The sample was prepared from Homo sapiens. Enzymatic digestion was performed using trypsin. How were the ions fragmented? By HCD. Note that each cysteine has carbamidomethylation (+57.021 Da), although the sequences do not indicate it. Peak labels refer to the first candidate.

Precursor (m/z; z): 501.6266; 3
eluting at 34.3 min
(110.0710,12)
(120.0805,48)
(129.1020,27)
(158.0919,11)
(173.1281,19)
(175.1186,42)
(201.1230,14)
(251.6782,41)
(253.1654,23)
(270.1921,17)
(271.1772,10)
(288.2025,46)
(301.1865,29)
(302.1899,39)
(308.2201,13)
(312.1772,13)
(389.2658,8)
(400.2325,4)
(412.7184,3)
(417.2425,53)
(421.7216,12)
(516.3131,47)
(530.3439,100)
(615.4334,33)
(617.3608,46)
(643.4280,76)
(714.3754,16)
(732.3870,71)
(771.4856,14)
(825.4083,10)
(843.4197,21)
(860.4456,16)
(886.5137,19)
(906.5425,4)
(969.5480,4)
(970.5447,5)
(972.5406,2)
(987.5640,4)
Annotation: 175.1186 [y1], 288.2025 [y2], 417.2425 [y3], 516.3131 [y4], 617.3608 [y5], 732.3870 [y6], 860.4456 [y7], 270.1921 [b2], 530.3439 [b4], 643.4280 [b5], 771.4856 [b6], 886.5137 [b7], 987.5640 [b8], 158.0919 [y1-NH3], 271.1772 [y2-NH3], 714.3754 [y6-H2O], 843.4197 [y7-NH3], 421.7216 [y7-H2O²⁺], 253.1654 [b2-NH3], 400.2325 [b3-NH3], 969.5480 [b8-H2O], 389.2658 [a3], 615.4334 [a5], 173.1281 [internal-TV-CO], 201.1230 [internal-TV], 120.0805 [imm. F]
Putative peptide: IRFLLQDTVELR
Posterior probability: 99%
Other candidates: nothing close
Calculated monoisotopic mass: 1501.8617 Da | Precursor mass error: -2.5 ppm | Explained intensity: 80% | Organism: Homo sapiens | Precursor neutral mass: 1501.858 Da | Order taken from the database: I1-R2, F3-L4